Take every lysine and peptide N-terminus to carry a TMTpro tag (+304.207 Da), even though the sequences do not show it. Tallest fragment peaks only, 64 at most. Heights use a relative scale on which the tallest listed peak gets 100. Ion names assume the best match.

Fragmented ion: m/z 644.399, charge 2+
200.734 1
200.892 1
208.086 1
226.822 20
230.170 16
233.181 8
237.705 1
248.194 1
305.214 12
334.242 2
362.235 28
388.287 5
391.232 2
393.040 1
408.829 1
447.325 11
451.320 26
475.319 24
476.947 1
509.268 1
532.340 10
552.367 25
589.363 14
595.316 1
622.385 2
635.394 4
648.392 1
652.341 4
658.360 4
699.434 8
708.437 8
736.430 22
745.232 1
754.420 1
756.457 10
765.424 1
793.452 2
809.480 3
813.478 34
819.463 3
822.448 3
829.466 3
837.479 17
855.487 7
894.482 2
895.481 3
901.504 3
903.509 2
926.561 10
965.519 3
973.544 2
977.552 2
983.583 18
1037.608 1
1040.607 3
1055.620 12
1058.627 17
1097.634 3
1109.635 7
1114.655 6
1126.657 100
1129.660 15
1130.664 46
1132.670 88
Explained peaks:
451.320	y1 +K
552.367	y2 +T
699.434	y3 +F
756.457	y4 +G
813.478	y5 +G
926.561	y6 +I
362.235	b1 +G
475.319	b2 +I
532.340	b3 +G
589.363	b4 +G
736.430	b5 +F
837.479	b6 +T
819.463	b6-H2O
334.242	a1
447.325	a2
708.437	a5
809.480	a6
635.394	precursor-H2O++
305.214	intact tag
Proposed sequence: GIGGFTK (prob. 0.99)
Mods: only the fixed ones | Intensity explained: 39% | Measured neutral mass: 1286.783 Da | Residues the ladder does not order: none

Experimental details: Enzymatic digestion was performed using trypsin. Instrument used: Orbitrap Fusion Lumos.